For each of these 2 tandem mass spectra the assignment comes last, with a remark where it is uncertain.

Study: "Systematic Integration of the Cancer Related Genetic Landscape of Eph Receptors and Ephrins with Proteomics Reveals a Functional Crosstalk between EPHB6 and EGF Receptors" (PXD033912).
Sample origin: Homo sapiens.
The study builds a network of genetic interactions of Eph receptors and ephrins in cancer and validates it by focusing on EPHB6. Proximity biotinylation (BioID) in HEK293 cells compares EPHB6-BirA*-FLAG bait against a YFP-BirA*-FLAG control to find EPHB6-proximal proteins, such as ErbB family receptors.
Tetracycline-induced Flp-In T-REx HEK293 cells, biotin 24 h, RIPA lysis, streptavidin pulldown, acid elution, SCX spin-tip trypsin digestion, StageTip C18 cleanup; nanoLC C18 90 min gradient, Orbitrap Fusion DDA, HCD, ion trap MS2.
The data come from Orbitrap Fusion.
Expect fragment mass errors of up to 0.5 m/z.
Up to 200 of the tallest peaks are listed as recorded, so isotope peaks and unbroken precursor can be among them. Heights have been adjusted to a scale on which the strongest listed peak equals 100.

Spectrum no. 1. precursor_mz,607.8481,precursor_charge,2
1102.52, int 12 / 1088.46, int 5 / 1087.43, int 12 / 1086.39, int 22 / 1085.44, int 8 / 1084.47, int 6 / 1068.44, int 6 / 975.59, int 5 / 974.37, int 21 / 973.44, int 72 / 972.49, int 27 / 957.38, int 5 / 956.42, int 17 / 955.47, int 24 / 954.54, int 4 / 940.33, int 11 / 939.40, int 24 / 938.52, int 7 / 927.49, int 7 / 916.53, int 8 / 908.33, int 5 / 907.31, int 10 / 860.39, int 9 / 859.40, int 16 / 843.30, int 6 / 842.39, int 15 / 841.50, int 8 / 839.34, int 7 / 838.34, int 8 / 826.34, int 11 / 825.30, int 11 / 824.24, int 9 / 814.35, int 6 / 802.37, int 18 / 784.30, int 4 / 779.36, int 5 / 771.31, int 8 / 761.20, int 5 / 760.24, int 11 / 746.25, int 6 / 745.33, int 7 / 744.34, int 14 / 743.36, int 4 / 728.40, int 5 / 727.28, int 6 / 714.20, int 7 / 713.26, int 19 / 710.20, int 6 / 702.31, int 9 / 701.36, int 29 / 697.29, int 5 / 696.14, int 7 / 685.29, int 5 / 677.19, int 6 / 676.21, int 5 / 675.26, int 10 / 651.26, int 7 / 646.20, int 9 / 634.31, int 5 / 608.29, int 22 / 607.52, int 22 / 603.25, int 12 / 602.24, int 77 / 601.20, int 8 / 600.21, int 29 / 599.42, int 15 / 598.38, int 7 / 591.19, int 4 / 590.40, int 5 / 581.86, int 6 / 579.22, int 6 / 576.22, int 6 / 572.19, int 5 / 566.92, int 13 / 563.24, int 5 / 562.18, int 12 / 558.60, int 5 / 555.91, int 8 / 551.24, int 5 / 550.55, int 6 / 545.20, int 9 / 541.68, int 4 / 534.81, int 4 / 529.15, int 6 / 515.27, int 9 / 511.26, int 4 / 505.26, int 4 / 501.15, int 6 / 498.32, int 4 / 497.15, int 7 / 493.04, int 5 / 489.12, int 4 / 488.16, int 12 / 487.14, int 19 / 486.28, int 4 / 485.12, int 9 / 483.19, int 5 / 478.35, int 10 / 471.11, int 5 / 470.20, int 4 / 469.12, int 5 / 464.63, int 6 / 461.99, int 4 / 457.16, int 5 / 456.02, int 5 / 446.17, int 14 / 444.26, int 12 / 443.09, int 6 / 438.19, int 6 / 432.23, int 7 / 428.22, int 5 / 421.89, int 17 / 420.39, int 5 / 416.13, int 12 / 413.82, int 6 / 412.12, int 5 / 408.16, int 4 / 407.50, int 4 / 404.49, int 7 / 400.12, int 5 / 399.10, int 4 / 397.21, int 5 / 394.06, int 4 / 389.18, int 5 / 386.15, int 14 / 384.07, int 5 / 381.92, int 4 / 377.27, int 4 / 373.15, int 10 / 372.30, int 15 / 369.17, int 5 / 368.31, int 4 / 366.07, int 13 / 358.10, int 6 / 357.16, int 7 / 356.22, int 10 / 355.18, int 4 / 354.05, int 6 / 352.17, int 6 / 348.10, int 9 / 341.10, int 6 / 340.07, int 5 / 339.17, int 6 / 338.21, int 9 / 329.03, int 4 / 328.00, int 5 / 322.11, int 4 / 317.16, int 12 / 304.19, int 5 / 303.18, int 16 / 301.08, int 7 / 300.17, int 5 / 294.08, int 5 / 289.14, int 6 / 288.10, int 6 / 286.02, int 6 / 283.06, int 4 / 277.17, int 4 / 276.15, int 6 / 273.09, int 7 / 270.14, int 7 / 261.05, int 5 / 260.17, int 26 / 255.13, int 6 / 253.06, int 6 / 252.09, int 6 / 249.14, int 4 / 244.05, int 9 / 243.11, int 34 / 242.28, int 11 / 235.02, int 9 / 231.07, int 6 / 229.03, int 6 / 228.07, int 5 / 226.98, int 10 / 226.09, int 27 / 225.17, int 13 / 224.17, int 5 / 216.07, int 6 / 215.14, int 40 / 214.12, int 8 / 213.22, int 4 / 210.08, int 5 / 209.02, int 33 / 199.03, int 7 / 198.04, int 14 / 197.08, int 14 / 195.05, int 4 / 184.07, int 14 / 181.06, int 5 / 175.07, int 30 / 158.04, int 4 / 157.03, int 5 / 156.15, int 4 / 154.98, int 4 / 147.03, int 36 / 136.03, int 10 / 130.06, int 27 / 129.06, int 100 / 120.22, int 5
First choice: unassigned

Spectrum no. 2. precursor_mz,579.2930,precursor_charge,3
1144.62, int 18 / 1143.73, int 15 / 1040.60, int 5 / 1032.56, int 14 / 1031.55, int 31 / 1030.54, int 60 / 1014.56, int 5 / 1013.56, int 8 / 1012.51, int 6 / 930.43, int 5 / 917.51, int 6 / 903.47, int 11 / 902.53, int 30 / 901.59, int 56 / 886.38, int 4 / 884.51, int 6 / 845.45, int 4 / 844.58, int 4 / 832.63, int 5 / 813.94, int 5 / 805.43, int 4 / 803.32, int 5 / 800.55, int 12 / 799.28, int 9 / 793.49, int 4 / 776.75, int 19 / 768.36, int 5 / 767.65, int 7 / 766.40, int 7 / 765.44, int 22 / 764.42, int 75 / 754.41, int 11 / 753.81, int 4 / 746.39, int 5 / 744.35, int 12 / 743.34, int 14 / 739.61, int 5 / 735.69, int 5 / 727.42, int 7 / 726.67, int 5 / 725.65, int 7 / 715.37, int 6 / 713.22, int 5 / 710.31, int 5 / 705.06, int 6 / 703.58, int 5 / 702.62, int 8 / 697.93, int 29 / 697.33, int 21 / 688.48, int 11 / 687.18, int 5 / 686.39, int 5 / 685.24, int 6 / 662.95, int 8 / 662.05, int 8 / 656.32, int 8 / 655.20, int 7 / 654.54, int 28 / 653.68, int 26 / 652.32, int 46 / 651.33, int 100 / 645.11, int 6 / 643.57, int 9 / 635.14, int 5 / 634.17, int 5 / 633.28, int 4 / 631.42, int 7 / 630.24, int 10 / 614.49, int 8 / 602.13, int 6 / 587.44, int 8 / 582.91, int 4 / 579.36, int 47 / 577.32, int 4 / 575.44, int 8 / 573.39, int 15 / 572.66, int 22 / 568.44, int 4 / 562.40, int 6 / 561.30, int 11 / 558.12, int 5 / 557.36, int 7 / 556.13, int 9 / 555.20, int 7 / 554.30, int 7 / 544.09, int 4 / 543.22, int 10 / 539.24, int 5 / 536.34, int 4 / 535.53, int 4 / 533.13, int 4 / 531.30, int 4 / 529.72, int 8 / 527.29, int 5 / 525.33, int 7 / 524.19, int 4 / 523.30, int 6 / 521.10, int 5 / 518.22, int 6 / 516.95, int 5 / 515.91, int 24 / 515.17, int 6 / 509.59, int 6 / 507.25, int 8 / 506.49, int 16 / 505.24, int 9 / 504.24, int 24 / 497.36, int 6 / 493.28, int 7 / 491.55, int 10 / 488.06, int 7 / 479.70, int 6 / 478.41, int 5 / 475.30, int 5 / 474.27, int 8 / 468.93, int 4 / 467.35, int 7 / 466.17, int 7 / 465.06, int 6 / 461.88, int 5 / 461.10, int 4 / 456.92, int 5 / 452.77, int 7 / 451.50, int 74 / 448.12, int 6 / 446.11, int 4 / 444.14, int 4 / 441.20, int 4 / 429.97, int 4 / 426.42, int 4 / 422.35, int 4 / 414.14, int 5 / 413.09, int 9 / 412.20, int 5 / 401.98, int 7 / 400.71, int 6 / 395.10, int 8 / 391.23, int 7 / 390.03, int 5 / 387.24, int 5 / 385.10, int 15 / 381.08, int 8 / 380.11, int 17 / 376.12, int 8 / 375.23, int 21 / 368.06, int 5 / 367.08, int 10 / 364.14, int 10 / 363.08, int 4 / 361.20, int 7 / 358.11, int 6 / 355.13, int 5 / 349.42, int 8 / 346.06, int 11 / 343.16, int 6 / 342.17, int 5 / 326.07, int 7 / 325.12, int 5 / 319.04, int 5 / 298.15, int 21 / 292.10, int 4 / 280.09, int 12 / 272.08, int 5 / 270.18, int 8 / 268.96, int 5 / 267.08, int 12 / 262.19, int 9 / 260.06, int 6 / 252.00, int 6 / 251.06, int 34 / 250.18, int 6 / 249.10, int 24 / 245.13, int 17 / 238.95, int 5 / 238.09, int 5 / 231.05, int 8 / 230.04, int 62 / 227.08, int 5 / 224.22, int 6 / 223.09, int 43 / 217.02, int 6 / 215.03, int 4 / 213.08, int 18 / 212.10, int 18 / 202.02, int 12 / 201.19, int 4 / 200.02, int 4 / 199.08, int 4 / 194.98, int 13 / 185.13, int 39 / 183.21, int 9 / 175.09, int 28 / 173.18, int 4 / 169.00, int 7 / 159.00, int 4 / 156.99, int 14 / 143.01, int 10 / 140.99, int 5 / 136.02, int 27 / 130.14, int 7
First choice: NN[Deamidated]LSYIEHIFEISR (low, 50%); alternatively N[Deamidated]NLSYIEHIFEISR (low, 40%); alternatively DNLSYIEHIFEISR (very low, 5%)
Identified fragments for the first candidate: 175.09 (y1+); 262.19 (y2+); 375.23 (y3+); 504.24 (y4+); 651.33 (y5+); 764.42 (y6+); 901.59 (y7+); 451.50 (y7++); 1030.54 (y8+); 515.91 (y8++); 1143.73 (y9+); 697.33 (y11++); 230.04 (b2+); 343.16 (b3+); 543.22 (b9++); 245.13 (y2-NH3+); 212.10 (b2-H2O+); 202.02 (a2+); 573.39 (prec-H2O+++); 136.02 (immonium Y); 505.24 (y4+ M+1); 652.32 (y5+ M+1); 765.44 (y6+ M+1); 902.53 (y7+ M+1); 1031.55 (y8+ M+1)